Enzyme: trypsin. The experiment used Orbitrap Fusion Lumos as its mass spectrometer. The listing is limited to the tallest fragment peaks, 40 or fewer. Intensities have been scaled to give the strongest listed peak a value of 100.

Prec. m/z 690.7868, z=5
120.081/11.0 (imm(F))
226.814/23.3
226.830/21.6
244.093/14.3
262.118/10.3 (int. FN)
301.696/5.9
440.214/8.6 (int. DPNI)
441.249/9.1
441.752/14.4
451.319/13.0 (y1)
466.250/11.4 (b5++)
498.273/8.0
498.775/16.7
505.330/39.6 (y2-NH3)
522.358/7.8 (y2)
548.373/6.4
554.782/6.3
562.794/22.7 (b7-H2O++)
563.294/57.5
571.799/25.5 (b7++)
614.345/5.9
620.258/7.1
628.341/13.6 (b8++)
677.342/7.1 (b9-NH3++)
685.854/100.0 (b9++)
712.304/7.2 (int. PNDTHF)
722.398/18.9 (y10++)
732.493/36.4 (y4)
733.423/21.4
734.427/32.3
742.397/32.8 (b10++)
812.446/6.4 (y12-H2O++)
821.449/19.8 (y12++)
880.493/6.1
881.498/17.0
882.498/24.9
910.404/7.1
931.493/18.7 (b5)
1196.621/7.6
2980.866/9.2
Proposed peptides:
  (tmtpro)-HLFNDPNIDLIVIPTPNDTHFPLAK(tmtpro)	0.90
Modified residues: a TMTpro tag on the N-terminus and a TMTpro tag on K25
Theoretical neutral mass: 3448.9004 Da
Precursor error: -0.8 ppm
Intensity explained: 56%
Backbone bonds with an ion: 10 of 24
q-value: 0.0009
Measured neutral mass: 3448.898 Da
Order not shown by the fragments: H1-D5, P6-N7, I11-I13, P14-T15, P16-F21, P22-L23